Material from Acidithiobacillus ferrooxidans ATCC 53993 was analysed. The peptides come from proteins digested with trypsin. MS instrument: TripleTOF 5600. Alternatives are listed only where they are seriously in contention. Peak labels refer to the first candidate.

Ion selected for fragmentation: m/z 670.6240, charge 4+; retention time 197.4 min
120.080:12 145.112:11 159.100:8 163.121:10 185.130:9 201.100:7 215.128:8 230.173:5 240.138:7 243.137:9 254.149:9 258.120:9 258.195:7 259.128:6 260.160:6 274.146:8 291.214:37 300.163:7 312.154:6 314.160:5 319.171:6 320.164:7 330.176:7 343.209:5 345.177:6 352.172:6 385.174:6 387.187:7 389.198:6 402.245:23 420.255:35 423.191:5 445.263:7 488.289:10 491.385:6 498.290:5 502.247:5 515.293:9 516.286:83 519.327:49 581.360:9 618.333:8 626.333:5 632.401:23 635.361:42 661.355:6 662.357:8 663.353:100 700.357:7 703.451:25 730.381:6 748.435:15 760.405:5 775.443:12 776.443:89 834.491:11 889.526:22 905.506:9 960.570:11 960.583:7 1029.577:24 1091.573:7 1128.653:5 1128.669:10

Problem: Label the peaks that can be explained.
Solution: 291.214 (y1), 420.255 (y2), 519.327 (y3), 632.401 (y4), 703.451 (y5), 834.491 (y6), 1091.573 (y9), 258.195 (b1), 402.245 (b3), 516.286 (b4), 663.353 (b5), 776.443 (b6), 889.526 (b7), 960.570 (b8), 1029.577 (b9-H2O), 1128.653 (b10-H2O), 635.361 (a5), 387.187 (int ESLG), 488.289 (int NFLI), 120.080 (Imm-F)

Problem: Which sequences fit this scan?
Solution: [iTRAQ4plex]-LSGNFLIASVIESLGEAMALVEK[iTRAQ4plex]
Chance of being right: 0.99